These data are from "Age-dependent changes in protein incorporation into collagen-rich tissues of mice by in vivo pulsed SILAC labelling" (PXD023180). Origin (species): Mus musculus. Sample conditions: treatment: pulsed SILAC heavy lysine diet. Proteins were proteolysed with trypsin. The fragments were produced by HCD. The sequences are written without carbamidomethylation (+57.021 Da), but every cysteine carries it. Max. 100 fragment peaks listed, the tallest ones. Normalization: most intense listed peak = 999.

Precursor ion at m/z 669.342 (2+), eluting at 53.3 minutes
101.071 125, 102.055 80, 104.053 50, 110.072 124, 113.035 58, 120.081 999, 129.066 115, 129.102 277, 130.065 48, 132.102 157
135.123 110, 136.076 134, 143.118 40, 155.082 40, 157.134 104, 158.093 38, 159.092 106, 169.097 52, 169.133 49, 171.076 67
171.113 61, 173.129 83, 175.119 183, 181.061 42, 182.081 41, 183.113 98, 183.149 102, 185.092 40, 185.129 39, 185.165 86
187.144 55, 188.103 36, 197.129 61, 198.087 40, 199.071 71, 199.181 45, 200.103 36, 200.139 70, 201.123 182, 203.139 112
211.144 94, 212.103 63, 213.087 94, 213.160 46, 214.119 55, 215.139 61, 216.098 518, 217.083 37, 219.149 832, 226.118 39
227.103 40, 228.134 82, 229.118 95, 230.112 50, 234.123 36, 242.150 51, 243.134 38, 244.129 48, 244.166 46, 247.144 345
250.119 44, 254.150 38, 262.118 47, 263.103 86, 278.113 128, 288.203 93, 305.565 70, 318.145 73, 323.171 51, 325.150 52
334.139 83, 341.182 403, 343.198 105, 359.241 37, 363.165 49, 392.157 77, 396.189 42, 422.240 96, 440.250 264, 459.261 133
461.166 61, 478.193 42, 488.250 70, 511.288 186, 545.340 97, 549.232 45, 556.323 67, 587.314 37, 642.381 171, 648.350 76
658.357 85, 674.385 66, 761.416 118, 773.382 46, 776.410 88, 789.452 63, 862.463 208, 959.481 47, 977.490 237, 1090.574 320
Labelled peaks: [(132.102, "y1 +I"), (203.139, "y2 +A"), (642.381, "y6"), (789.452, "y7 +F"), (216.098, "b2 +TN"), (363.165, "b3 +F"), (478.193, "b4 +D"), (549.232, "b5 +A"), (185.129, "y2-H2O"), (422.240, "y8-NH3^2"), (198.087, "b2-H2O"), (199.071, "b2-NH3"), (461.166, "b4-NH3"), (188.103, "a2"), (334.139, "internal-FDA"), (341.182, "internal-PDK"), (343.198, "internal-DKV"), (440.250, "internal-PDKV"), (488.250, "internal-FPDK"), (511.288, "internal-PDKVA"), (120.081, "imm(F)")]
Putative peptide: TNFDAFPDKVAI - 0.99
Formula: C62H92N14O19
Calculated mass: 1336.6663 Da
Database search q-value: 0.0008
Neutral mass: 1336.669 Da
Termini: one end was not made by the enzyme